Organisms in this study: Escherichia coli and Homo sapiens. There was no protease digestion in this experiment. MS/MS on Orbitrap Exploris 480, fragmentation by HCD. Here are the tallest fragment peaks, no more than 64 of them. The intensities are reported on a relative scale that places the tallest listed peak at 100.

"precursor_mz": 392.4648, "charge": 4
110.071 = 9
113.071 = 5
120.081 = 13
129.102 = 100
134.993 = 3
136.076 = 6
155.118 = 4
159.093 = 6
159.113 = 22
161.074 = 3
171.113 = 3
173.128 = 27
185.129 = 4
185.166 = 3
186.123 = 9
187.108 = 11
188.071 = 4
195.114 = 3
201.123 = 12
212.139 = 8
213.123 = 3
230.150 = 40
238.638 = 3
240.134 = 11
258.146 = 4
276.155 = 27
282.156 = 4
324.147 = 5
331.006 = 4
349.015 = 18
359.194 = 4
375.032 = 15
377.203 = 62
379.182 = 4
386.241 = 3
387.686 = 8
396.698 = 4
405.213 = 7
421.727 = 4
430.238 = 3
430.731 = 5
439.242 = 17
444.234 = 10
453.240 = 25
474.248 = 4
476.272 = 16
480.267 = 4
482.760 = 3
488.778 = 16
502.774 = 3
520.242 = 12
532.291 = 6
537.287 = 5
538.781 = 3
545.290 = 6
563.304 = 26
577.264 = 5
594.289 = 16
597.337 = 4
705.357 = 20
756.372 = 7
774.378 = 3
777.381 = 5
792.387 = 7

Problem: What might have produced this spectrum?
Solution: KEFDGKSLVSVTKE
Posterior probability: 0.99
Alternatives: n/a

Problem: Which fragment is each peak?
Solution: 276.155 = y2+ +KE, 377.203 = y3+ +T, 476.272 = y4+ +V, 238.638 = y4++, 563.304 = y5+ +S, 282.156 = y5++, 258.146 = b2+ +KE, 405.213 = b3+ +F, 520.242 = b4+ +D, 577.264 = b5+ +G, 705.357 = b6+ +K, 792.387 = b7+ +S, 396.698 = b7++, 453.240 = b8++ +L, 502.774 = b9++ +V, 359.194 = y3-H2O+, 545.290 = y5-H2O+, 240.134 = b2-H2O+, 774.378 = b7-H2O+, 444.234 = b8-H2O++, 537.287 = b10-H2O++, 230.150 = a2+, 159.113 = int VS-CO, 173.128 = int SL-CO, 186.123 = int GK, 187.108 = int VS, 201.123 = int SL, 386.241 = int GKSL, 120.081 = imm. F

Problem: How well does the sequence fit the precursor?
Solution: The m/z should be 392.4648 in theory, so the error is 0.0 ppm.

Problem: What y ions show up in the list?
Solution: y2, y3, y4 and y5.

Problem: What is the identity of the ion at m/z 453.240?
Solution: At m/z 453.240 the ion is b8++, which denotes the first 8 residues (KEFDGKSL), charge 2+.

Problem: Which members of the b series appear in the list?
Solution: b2, b3, b4, b5, b6, b7, b8 and b9.